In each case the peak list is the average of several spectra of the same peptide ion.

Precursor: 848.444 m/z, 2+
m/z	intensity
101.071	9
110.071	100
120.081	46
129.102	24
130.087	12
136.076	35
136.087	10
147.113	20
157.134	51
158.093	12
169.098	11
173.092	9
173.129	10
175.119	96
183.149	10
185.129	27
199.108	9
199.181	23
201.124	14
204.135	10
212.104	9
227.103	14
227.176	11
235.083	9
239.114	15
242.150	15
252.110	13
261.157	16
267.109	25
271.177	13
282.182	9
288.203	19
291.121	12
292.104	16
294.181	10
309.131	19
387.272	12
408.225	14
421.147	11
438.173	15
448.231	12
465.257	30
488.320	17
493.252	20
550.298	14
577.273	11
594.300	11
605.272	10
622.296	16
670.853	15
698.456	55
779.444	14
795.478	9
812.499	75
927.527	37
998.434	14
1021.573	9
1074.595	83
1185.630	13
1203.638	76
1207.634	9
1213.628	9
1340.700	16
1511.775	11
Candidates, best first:
1. AIGNHEFDNPLTVLR (confidence 0.99)
Mods: none | Calculated mass: 1694.8740 Da | Protein: Protein UshA (ushA, P07024) | Location: 113-127 | Organism: Escherichia coli | Residues whose order the peaks leave open: A1-I2, P10-L11
Ion assignments: 175.119 is y(1) | 288.203 is y(2) | 387.272 is y(3) | 488.320 is y(4) | 698.456 is y(6) | 812.499 is y(7) | 927.527 is y(8) | 1074.595 is y(9) | 1203.638 is y(10) | 1340.700 is y(11) | 670.853 is y(11)(2+) | 1511.775 is y(13) | 185.129 is b(2) | 242.150 is b(3) | 493.252 is b(5) | 622.296 is b(6) | 998.434 is b(9) | 158.093 is y(1)-17 | 271.177 is y(2)-17 | 795.478 is y(7)-17 | 1185.630 is y(10)-18 | 605.272 is b(6)-17 | 157.134 is a(2) | 465.257 is a(5) | 594.300 is a(6) | 173.129 is int. TV-28 | 201.124 is int. TV | 212.104 is int. NP | 239.114 is int. HE-28 | 252.110 is int. NH | 267.109 is int. HE | 309.131 is int. GNH | 438.173 is int. GNHE | 110.071 is imm(H) | 120.081 is imm(F)

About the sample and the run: The biological material was derived from Escherichia coli. Fragmentation technique: HCD.